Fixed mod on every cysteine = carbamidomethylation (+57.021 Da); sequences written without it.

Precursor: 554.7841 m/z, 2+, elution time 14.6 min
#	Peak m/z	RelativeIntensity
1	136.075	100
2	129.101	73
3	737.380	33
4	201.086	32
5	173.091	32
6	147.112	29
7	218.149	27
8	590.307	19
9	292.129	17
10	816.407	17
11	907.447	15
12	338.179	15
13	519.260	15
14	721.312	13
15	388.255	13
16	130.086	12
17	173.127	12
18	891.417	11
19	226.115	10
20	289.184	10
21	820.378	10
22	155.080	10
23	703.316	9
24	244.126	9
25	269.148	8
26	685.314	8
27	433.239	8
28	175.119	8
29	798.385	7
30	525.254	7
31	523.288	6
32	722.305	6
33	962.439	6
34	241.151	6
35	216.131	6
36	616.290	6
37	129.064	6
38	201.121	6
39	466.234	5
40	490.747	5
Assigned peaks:
* 147.112 = y1 +K
* 218.149 = y2 +A
* 289.184 = y3 +A
* 388.255 = y4 +V
* 590.307 = y6 +SD
* 737.380 = y7 +F
* 433.239 = y8++ +K
* 490.747 = y9++ +D
* 129.064 = b2 +AG
* 519.260 = b5 +DKF
* 721.312 = b7 +SD
* 820.378 = b8 +V
* 891.417 = b9 +A
* 962.439 = b10 +A
* 129.101 = y1-H2O
* 130.086 = y1-NH3
* 201.121 = y2-NH3
* 703.316 = b7-H2O
Putative IDs:
1. AGDKFSDVAAK (confidence 0.99)
Modified residues: none; Calculated mass: 1107.5560 Da; Error: -2.2 ppm; Explained intensity: 47%; From protein: ATP-citrate synthase (acly-2, P90731); Location: 35-45; Observed mass: 1107.554 Da

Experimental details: Sample: Caenorhabditis elegans. The sample: material: embryos; treatment: heat stress (26 °C); extract: GFP-Trap immunoprecipitation. Protein digestion was performed with trypsin. MS2 spectra: HCD, acquired on Orbitrap Exploris 480.